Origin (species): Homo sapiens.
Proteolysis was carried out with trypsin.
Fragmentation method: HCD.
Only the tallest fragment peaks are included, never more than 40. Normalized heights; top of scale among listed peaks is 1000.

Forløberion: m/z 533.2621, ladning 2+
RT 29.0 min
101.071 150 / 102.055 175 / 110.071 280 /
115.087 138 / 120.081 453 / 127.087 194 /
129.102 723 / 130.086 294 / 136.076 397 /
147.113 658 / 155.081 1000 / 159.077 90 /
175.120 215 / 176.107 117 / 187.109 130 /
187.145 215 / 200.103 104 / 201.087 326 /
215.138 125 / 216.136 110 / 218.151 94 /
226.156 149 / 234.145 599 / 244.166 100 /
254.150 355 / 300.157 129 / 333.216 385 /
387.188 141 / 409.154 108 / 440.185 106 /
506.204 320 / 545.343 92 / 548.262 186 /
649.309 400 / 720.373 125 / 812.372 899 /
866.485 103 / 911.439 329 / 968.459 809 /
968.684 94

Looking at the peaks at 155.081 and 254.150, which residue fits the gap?
With a residue mass of 99.068, valine (V) matches the gap of 99.069.

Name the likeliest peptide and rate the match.
PGVYTNVC[Carbamidomethyl]R
Confidence in the match: 0.99

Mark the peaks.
{"155.081": "b2", "812.372": "y6", "968.459": "y8", "649.309": "y5", "136.076": "Y immonium", "254.150": "b3", "911.439": "y7", "175.120": "y1", "127.087": "a2", "548.262": "y4", "226.156": "a3"}

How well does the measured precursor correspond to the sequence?
Compared with the calculated m/z (533.2609), the error amounts to +2.2 ppm.

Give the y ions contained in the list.
y1, y4, y5, y6, y7 and y8.

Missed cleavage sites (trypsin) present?
No, none.